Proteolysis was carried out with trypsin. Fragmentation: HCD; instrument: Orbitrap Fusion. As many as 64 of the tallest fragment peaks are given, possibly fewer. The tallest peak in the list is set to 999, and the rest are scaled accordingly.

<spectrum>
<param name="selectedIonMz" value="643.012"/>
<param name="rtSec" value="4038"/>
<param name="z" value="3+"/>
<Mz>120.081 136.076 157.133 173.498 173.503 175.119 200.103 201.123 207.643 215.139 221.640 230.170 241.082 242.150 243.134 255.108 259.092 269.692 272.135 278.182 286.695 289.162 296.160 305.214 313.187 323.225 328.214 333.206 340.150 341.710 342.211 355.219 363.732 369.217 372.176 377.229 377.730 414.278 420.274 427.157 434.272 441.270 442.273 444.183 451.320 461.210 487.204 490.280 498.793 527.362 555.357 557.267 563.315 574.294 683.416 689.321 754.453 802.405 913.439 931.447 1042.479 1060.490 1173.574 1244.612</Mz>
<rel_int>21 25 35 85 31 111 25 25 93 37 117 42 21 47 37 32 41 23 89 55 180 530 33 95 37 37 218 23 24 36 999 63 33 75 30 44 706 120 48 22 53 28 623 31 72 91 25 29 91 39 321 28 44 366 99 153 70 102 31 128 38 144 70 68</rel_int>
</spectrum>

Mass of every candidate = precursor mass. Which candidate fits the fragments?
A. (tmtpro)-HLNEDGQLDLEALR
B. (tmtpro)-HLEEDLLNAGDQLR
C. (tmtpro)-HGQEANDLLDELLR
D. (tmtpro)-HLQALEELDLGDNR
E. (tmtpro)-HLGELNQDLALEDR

Choice D ((tmtpro)-HLQALEELDLGDNR). The number of matched b and y ions is 5 for A, 5 for B, 3 for C, 21 for D and 5 for E.

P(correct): 99%
Peak assignments:
mz,ion
342.211,b3++
377.730,b4++
442.273,b1
289.162,y2
574.294,y5
555.357,b2
689.321,y6
1060.490,y9
931.447,y8
414.278,a1
221.640,b1++
175.119,y1
802.405,y7
683.416,b3
305.214,tag ion
461.210,y4
498.793,b6++
272.135,y2-NH3
369.217,b4-NH3++
754.453,b4
1173.574,y10
1244.612,y11
278.182,b2++
434.272,b5++
242.150,internal LQ
563.315,b7++
259.092,internal EE
527.362,a2
1042.479,y9-H2O
215.139,internal LE-CO
243.134,internal LE
313.187,internal LQA
913.439,y8-H2O
444.183,y4-NH3
372.176,internal LEE
490.280,b6-NH3++
557.267,y5-NH3
200.103,internal QA
487.204,internal EELD
333.206,b3-H2O++
241.082,internal EE-H2O